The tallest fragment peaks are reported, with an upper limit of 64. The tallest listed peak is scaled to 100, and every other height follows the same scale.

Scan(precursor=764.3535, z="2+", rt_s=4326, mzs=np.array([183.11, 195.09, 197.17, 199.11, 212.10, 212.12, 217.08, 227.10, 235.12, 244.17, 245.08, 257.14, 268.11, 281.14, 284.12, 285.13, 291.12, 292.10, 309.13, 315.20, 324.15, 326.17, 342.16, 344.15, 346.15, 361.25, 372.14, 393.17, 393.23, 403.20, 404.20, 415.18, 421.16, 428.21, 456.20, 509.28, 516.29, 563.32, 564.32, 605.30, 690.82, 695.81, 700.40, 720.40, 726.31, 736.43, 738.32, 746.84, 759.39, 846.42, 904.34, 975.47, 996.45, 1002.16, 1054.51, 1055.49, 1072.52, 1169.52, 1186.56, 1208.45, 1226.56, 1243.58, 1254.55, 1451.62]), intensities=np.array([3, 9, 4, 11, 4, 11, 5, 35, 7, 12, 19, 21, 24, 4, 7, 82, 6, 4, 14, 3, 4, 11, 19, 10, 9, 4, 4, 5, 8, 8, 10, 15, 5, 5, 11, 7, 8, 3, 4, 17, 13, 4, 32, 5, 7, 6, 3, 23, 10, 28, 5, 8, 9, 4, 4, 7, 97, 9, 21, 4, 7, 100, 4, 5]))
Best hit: FHGNPESGWNQVR
Probability: 0.90
Modified residues: none; Molecular formula: C67H94N22O20; Monoisotopic mass: 1526.7015 Da; Error: -5.9 ppm; Matched intensity: 61%; Bonds covered: 8 of 12; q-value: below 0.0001; Source protein: Uncharacterized protein (CT1305, Q8KCV5); Residues: 449-461; Protein's organism: Chlorobaculum tepidum; Measured neutral mass: 1526.692 Da; Order taken from the database: G8-W9, N10-R13
Fragment assignments: y11 (1243.58) | y9 (1072.52) | b2 (285.13) | internal PE (227.10) | y7 (846.42) | a2 (257.14) | y10 (1186.56) | b3 (342.16) | internal HGN (309.13) | y12++ (690.82) | b4 (456.20) | internal PE-CO (199.11) | y6 (759.39) | internal HG (195.09) | y4 (516.29) | y8 (975.47) | y11-NH3 (1226.56) | y9-NH3 (1055.49) | a4 (428.21) | internal ES (217.08) | internal NP (212.10) | y9-H2O (1054.51) | b3-H2O (324.15)

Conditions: Material from Chlorobaculum tepidum TLS was analysed. Sample conditions: material: whole cell lysate; time: 40 hours post incubation. Digested with trypsin. Fragmentation type: HCD.